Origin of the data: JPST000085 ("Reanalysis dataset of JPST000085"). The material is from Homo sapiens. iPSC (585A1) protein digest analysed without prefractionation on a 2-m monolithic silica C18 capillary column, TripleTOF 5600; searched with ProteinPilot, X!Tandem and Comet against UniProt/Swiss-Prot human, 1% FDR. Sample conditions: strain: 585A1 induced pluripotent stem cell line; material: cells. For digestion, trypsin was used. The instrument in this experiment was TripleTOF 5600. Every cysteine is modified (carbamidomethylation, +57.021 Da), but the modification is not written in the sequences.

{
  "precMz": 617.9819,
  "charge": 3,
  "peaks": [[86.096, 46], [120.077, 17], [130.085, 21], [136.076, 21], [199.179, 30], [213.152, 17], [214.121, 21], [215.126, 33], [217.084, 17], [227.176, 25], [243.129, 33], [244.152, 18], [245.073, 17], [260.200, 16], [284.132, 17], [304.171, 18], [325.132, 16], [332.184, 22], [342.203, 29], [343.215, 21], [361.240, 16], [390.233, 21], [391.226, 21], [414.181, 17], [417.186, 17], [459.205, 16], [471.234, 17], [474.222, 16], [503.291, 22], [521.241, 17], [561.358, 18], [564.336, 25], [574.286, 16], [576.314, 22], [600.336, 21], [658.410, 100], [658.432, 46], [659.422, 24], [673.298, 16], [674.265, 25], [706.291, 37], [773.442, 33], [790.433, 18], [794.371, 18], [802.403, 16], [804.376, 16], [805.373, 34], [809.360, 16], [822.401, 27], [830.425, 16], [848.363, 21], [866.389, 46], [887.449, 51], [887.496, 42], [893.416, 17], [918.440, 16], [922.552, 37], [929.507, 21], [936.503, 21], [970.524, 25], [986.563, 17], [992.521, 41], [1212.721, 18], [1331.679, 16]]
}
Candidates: {"ILYMTDEVNDPSLTIK": "99%"}
Calculated mass: 1850.9336 Da
Mass error: -5.2 ppm
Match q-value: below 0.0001
From protein: Cytochrome c oxidase subunit 2 (MT-CO2, P00403)
Position in protein: 83-98
Measured neutral mass: 1850.924 Da
Stretches of unproven order: T5-E7, S12-L13, I15-K16
Peaks accounted for: 86.10 is imm L/I, 130.09 is y(1)-17, 136.08 is imm Y, 199.18 is a(2), 227.18 is b(2), 260.20 is y(2), 361.24 is y(3), 390.23 is b(3), 561.36 is y(5), 658.41 is y(6), 773.44 is y(7), 804.38 is y(14)-18^2, 866.39 is b(7), 887.50 is y(8), 986.56 is y(9), 1331.68 is y(12)